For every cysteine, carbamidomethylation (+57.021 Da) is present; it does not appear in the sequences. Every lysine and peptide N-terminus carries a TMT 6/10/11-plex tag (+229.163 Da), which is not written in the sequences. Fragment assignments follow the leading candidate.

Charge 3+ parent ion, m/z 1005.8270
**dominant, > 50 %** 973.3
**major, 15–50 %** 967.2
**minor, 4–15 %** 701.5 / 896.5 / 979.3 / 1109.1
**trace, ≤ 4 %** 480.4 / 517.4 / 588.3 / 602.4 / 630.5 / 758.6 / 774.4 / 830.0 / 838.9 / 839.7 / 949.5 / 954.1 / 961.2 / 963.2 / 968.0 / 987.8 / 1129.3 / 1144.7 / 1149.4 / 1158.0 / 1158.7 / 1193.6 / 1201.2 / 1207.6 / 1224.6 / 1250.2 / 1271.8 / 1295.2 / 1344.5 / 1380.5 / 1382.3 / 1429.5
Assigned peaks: 602.4 y(3) +PEK; 838.9 y(10)++; 954.1 y(12)++ +DD; 1158.0 y(16)++; 630.5 b(4); 701.5 b(5) +A; 1224.6 b(10); 1109.1 y(16)-H3PO4++; 973.3 precursor-H3PO4+++
Proposed sequence: VSTLAGPS(+79.97)SDDENEEESKPEK (low) / VSTLAGPSS(+79.97)DDENEEESKPEK (low)
The peaks do not settle the modification site.
Protein match: E3 ubiquitin-protein ligase HECTD1 (HECTD1, Q9ULT8)
Location: 624-644
Precursor neutral mass: 3014.459 Da

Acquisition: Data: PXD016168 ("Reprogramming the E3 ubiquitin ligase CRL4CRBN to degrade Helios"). The sample was taken from Homo sapiens. The study develops small-molecule molecular glues that reprogram the CRL4-CRBN E3 ligase to degrade the Treg transcription factor Helios. Global proteomics in Jurkat cells treated with DMSO (triplicate) or 1 µM of compound ALV1 or ALV2 for 4 hours assesses degradation selectivity, with all conditions multiplexed in one TMT 11-plex pool analysed as 24 fractions. Recorded for this sample: run type: fraction series; strain: Jurkat; material: cells; health: T-cell acute lymphoblastic leukemia cell line; time: 4 hours; tmt channels: vehicle (DMSO) x3, ALV1 1 µM, ALV2 1 µM; fraction: 16. The digesting enzyme was trypsin. The measurements used Orbitrap Fusion Lumos as the mass spectrometer and CID for fragmentation. Fragment tolerance: 0.5 m/z.